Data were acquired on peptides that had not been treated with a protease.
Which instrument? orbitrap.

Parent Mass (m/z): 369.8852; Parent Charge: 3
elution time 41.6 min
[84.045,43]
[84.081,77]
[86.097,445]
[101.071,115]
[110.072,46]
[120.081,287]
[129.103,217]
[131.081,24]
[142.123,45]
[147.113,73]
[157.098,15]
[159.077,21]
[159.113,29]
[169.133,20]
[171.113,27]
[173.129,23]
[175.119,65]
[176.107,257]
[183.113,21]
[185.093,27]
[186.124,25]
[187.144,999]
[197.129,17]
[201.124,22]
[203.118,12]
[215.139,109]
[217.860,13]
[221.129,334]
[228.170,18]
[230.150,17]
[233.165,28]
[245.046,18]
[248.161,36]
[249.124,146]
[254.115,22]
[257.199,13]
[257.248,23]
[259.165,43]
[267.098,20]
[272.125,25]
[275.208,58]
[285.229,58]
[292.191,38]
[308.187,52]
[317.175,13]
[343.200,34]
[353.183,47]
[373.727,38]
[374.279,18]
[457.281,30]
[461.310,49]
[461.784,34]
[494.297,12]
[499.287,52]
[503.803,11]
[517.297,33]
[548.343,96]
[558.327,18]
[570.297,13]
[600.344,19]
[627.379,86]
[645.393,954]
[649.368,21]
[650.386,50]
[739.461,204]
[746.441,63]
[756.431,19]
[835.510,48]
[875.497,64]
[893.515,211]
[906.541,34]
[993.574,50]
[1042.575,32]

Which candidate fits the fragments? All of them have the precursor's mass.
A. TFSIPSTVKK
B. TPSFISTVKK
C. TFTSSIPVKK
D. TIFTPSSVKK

(D)

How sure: 0.99
Assigned peaks: 84.081 imm(K-NH3), 86.097 imm(L/I), 120.081 imm(F), 129.103 y1-H2O+, 147.113 y1+, 157.098 int(PS-CO), 185.093 int(PS), 187.144 a2+, 197.129 b2-H2O+, 215.139 b2+, 221.129 int(FT-CO), 228.170 int(VK), 249.124 int(FT), 254.115 int(PSS-H2O), 257.199 y2-H2O+, 272.125 int(PSS), 275.208 y2+, 373.727 y7++, 374.279 y3+, 461.310 y4+, 499.287 int(PSSVK), 503.803 y9++, 548.343 y5+, 627.379 y6-H2O+, 645.393 y6+, 746.441 y7+, 875.497 y8-H2O+, 893.515 y8+